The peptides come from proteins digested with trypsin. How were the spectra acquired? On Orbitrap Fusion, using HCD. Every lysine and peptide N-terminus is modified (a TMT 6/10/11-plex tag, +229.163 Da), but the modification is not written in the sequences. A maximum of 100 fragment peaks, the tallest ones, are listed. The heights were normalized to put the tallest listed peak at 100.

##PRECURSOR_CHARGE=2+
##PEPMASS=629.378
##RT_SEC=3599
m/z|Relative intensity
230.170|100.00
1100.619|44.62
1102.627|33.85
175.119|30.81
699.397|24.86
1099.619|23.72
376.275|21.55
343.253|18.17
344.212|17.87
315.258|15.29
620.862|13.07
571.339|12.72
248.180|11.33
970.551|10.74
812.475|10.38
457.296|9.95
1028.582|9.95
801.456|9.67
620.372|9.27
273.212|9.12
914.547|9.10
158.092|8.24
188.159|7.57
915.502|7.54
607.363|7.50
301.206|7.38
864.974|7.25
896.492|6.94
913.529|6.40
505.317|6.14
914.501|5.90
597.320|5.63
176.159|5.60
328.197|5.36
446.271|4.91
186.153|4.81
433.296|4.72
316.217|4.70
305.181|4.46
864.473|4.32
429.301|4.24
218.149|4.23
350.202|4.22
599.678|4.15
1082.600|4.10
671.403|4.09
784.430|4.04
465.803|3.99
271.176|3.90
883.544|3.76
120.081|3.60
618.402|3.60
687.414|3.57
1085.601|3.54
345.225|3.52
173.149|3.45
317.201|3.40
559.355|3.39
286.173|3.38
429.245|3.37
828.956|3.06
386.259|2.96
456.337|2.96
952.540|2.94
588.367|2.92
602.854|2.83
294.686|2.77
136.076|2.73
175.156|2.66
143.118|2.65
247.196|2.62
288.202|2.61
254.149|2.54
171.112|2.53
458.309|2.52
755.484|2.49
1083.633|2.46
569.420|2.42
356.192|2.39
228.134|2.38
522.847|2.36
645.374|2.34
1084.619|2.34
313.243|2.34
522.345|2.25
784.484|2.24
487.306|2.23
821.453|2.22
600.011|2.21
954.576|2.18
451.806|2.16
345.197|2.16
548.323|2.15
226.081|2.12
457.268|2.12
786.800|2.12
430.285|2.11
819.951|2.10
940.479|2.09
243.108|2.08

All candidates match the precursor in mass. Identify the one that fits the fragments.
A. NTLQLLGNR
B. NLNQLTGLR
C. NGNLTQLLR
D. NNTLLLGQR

Select B (NLNQLTGLR). Matches among the b and y ions: 4 for A, 16 for B, 6 for C and 4 for D.

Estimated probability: 99%
Labelled peaks: y1-NH3+ 158.092; y1+ 175.119; cleaved tag 230.170; y2-NH3+ 271.176; y2+ 288.202; a1+ 316.217; y3-NH3+ 328.197; b1+ 344.212; y3+ 345.225; internal-LNQ 356.192; y4-NH3+ 429.245; a2+ 429.301; y4+ 446.271; b2+ 457.296; y5+ 559.355; b3+ 571.339; precursor-H2O++ 620.372; precursor-NH3++ 620.862; a4+ 671.403; y6+ 687.414; b4+ 699.397; y7-NH3+ 784.430; a5+ 784.484; y7+ 801.456; b5+ 812.475; b6+ 913.529; y8+ 914.547; b7-H2O+ 952.540; b7+ 970.551; b8+ 1083.633